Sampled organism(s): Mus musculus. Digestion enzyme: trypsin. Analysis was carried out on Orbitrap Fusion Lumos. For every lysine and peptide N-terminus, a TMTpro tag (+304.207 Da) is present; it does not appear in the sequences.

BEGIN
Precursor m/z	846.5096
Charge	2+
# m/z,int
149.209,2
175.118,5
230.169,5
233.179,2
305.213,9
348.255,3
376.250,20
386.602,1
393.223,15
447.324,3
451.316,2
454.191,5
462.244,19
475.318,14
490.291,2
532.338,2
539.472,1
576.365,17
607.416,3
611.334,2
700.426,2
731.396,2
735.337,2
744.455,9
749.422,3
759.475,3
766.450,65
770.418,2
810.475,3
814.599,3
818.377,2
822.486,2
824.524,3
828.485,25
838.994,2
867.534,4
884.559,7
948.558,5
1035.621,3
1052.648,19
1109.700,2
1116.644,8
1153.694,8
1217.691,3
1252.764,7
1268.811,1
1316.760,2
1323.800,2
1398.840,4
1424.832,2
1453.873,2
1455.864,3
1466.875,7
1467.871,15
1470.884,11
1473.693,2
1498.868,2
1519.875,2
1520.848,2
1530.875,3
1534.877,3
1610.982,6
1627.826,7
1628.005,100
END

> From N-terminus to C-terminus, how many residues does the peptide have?
10 residues in total.

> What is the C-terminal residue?
R = arginine.

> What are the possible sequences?
* AVTPAPPM(ox)KR: 0.99

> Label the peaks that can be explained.
y1 175.12
tag ion 305.21
a1 348.26
b1 376.25
a2 447.32
b2 475.32
b3 576.37
y2 607.42
b5 744.46
y5-64 884.56
y5 948.56
y7-64 1052.65
y7 1116.64
y8-64 1153.69
y8 1217.69
y9-64 1252.76
y9 1316.76

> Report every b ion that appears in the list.
b1, b2, b3 and b5.

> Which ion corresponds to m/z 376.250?
m/z 376.250 is b1: the first residue (A), charge 1+.

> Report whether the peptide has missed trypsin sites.
Missed sites: 1, after K9.